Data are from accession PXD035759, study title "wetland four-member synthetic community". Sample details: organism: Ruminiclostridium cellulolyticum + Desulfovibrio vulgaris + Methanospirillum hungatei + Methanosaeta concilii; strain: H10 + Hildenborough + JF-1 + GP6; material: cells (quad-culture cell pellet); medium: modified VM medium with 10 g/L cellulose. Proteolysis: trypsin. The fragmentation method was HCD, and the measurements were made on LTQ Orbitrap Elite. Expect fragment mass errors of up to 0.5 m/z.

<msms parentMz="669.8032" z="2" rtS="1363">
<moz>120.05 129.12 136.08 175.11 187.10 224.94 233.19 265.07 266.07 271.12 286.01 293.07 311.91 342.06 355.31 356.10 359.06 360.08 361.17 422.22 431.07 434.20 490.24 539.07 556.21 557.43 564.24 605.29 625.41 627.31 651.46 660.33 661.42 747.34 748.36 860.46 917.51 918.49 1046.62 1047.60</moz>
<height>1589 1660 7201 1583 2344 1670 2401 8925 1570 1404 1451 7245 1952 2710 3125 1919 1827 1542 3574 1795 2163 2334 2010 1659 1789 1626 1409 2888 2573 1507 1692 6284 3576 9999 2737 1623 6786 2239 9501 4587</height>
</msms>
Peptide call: YEEGLSPEQMR
Est. probability: 99%
PTMs: none
Elemental formula: C56H87N15O21S
Theoretical neutral mass: 1337.5922 Da
Error: -0.2 ppm
Share of listed intensity explained: 58%
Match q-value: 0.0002
Measured neutral mass: 1337.592 Da
Order taken from the database: Y1-E2, P7-E8, Q9-M10
Explained peaks:
| m/z | ion |
|---|---|
| 747.34 | y6 |
| 1046.62 | y9 |
| 265.07 | a2 |
| 293.07 | b2 |
| 917.51 | y8 |
| 660.33 | y5 |
| 1047.60 | y9 M+1 |
| 661.42 | y5 M+1 |
| 748.36 | y6 M+1 |
| 434.20 | y3 |
| 918.49 | y8 M+1 |
| 431.07 | y7²⁺ |
| 422.22 | b3 |
| 860.46 | y7 |
| 175.11 | y1 |
| 564.24 | a5 |